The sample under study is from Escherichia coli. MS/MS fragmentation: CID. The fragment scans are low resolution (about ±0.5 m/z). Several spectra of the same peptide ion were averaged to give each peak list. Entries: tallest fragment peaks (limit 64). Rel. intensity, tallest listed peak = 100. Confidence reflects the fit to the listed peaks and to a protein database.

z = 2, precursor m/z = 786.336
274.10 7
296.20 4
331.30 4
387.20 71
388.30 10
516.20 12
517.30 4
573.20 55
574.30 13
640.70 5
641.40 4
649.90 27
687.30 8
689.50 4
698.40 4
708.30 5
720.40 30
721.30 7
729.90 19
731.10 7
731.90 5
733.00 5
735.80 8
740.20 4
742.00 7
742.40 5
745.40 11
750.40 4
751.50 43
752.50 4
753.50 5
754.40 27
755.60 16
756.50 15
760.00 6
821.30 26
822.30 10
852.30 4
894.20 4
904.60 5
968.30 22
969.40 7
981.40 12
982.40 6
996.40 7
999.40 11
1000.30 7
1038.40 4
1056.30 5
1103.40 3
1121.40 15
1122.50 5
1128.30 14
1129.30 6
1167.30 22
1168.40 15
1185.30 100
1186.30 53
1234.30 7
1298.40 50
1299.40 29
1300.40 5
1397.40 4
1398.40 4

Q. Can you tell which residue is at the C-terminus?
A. R, arginine.

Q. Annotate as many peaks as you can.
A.
mz,ion
516.20,y4
573.20,y5
720.40,y6
821.30,y7
968.30,y8
1128.30,y9
1185.30,y10
1298.40,y11
649.90,y11^2
729.90,y12^2
274.10,b2
751.50,b6
852.30,b7
999.40,b8
1056.30,b9
1397.40,b12
981.40,b8-H2O
1038.40,b9-H2O
387.20,y3 or b3
1167.30,b10-H2O or y10-H2O
517.30,y4 M+1
574.30,y5 M+1
721.30,y6 M+1
752.50,b6 M+1
822.30,y7 M+1
969.40,y8 M+1
982.40,b8-H2O M+1
1000.30,b8 M+1
1129.30,y9 M+1
1186.30,y10 M+1
1299.40,y11 M+1
1398.40,b12 M+1

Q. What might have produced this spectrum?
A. LC(cam)LGC(cam)M(ox)TFGEPDR 0.99

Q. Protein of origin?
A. 1-deoxyxylulose-5-phosphate synthase YajO (yajO, P77735), residues 16 to 28.